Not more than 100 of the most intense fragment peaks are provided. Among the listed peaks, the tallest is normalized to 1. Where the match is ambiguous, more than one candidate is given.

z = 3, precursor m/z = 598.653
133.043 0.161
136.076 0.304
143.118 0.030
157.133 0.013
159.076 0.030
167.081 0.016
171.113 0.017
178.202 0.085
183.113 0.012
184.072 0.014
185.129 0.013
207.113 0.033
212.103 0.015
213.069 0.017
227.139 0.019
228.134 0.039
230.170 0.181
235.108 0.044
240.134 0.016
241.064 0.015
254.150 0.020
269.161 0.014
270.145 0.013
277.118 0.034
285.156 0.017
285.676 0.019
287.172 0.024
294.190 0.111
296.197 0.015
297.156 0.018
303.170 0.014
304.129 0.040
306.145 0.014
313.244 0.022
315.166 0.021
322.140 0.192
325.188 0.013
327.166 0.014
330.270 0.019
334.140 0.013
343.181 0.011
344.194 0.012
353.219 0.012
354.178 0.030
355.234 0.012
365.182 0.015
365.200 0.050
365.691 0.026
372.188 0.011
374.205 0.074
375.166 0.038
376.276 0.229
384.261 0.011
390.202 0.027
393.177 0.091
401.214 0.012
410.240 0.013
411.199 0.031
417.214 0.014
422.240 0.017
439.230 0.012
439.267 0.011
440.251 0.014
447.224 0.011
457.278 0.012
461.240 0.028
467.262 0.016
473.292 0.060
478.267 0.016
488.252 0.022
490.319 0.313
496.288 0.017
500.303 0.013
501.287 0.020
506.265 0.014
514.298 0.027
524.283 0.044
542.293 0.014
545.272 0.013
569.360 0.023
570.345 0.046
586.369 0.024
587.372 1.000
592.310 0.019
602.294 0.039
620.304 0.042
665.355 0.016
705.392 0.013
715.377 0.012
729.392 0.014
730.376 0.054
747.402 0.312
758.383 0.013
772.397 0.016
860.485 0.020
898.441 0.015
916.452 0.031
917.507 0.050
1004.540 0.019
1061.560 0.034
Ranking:
1. SAYALGGLGSGIC[Carbamidomethyl]PNK[TMT6plex], 99%
Molecular formula: C75[13C]4H129N20[15N]O24S
Calculated mass: 1792.9345 Da
Bonds covered: 13 of 15
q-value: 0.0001
Source protein: Carbamoyl-phosphate synthase [ammonia], mitochondrial (Cps1, Q8C196)
Residues: 588-603
Neutral mass: 1792.937 Da
Order taken from the database: S1-A2
Peaks accounted for:
| m/z | ion |
|---|---|
| 133.043 | C(cam) immonium |
| 136.076 | Y immonium |
| 143.118 | internal-LG-CO |
| 157.133 | internal-AL-CO |
| 159.076 | b2 |
| 171.113 | internal-LG |
| 185.129 | internal-AL |
| 207.113 | internal-AY-CO |
| 212.103 | internal-PN |
| 228.134 | internal-LGG |
| 230.170 | tag ion |
| 235.108 | internal-AY |
| 285.156 | internal-GGLG |
| 285.676 | y3-NH3²⁺ |
| 294.190 | y3²⁺ |
| 304.129 | b3-H2O |
| 306.145 | internal-AYA |
| 315.166 | internal-GLGS |
| 322.140 | b3 |
| 365.182 | a4 |
| 365.691 | y4-NH3²⁺ |
| 374.205 | y4²⁺ |
| 375.166 | b4-H2O |
| 376.276 | y1 |
| 393.177 | b4 |
| 473.292 | y2-NH3 |
| 478.267 | a5 |
| 488.252 | b5-H2O |
| 490.319 | y2 |
| 506.265 | b5 |
| 545.272 | b6-H2O |
| 569.360 | y3-H2O |
| 570.345 | y3-NH3 |
| 587.372 | y3 |
| 592.310 | a7 |
| 602.294 | b7-H2O |
| 620.304 | b7 |
| 715.377 | b8-H2O |
| 729.392 | y4-H2O |
| 730.376 | y4-NH3 |
| 747.402 | y4 |
| 772.397 | b9-H2O |
| 860.485 | y5 |
| 916.452 | b11-H2O |
| 917.507 | y6 |
| 1004.540 | y7 |
| 1061.560 | y8 |

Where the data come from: Taxonomy: Mus musculus. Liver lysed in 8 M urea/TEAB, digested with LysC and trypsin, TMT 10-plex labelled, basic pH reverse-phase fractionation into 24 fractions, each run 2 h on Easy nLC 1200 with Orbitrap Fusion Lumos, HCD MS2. Recorded for this sample: run type: fraction series; material: liver; genotype: Hlcs floxed; time: 24 h fasted; tmt mix: eGFP-injected control and iCre-injected Hlcs liver knockout; fraction: 2. Digestion enzyme: trypsin. Spectra were recorded on Orbitrap Fusion Lumos using HCD fragmentation.